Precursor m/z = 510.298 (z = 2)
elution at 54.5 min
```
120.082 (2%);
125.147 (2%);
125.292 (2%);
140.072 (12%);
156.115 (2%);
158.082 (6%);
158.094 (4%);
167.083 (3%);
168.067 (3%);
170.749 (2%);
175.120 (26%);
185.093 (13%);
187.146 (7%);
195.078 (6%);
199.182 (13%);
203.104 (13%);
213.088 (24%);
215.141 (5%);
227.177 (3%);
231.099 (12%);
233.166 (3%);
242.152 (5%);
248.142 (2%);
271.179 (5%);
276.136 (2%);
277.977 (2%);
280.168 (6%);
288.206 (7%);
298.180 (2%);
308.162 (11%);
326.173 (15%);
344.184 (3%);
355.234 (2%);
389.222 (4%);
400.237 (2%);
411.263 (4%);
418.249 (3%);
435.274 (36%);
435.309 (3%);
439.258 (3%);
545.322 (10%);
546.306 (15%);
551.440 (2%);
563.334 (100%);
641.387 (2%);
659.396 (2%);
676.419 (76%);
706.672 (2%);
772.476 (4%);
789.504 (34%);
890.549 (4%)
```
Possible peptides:
- ETLIQFLR - 0.99
PTMs: none | Theoretical neutral mass: 1018.5811 Da | Cleavages seen: 7 of 7 | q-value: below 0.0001
Fragment assignments:
y1 175.120
y2 288.206
y3 435.274
y4 563.334
y5 676.419
y6 789.504
y7 890.549
b2 231.099
b3 344.184
y1-NH3 158.094
y2-NH3 271.179
y3-NH3 418.249
y4-H2O 545.322
y4-NH3 546.306
y5-NH3 659.396
y6-NH3 772.476
b2-H2O 213.088
b3-H2O 326.173
b4-H2O 439.258
a2 203.104
int. TL-CO 187.146
int. LI-CO 199.182
int. TL 215.141
int. LI 227.177
int. IQ 242.152
int. QF-CO 248.142
int. QF 276.136
int. LIQ 355.234
int. IQF 389.222
imm. F 120.082

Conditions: Cleaved with trypsin. Acquired on Orbitrap Exploris 480 with HCD.